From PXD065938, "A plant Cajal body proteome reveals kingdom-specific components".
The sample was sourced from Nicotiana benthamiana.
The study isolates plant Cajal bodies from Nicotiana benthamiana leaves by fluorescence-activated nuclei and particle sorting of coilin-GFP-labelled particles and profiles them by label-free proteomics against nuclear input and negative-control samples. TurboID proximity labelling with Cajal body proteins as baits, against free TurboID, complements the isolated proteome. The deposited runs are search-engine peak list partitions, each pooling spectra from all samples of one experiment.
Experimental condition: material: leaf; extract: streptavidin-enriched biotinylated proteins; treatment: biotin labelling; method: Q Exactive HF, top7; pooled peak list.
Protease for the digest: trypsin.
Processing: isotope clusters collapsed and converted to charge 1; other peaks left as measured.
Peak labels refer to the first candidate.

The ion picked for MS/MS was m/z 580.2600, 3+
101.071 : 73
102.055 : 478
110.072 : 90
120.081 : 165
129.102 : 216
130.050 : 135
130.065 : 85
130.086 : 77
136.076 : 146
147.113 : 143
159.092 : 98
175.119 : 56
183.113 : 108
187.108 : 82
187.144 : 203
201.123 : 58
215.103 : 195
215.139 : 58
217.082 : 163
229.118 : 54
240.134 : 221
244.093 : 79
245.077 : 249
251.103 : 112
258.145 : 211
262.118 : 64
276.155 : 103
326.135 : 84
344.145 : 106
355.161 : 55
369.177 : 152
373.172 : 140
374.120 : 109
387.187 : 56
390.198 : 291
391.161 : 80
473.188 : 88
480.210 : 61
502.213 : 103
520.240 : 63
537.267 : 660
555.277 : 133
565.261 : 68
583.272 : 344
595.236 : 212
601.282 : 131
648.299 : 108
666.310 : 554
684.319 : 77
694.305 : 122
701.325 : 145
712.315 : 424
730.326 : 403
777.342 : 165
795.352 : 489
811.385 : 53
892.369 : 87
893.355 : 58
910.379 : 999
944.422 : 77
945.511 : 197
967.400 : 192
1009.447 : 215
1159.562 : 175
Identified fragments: a1 102.055 | Imm-F 120.081 | y1-H2O 129.102 | y1-NH3 130.086 | y1 147.113 | internal-DV-CO 187.108 | internal-VE-CO 201.123 | internal-DV 215.103 | internal-ED-CO 217.082 | internal-VE 229.118 | b2-H2O 240.134 | internal-NE 244.093 | internal-ED 245.077 | b2 258.145 | internal-FN 262.118 | y2 276.155 | internal-EDV-H2O 326.135 | internal-EDV 344.145 | b3-H2O 369.177 | y3-NH3 373.172 | internal-DEE 374.120 | b3 387.187 | y3 390.198 | internal-EFN 391.161 | internal-EDVE 473.188 | b4 502.213 | y4-NH3 520.240 | y4 537.267 | b5-H2O 583.272 | b5 601.282 | y5-H2O 648.299 | y5 666.310 | b6-H2O 712.315 | b6 730.326 | y6-H2O 777.342 | y6 795.352 | b7-H2O 811.385 | y7-H2O 892.369 | y7-NH3 893.355 | y7 910.379 | b8 944.422 | y8 1009.447
Peptide call: EKEDVEVDEEFNEK
Est. probability: 0.99
Mods: none
Calculated monoisotopic mass: 1737.7581 Da
Precursor mass error: +0.0 ppm
Backbone bonds with an ion: 12 of 13
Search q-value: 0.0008
Residues the ladder does not order: E1-K2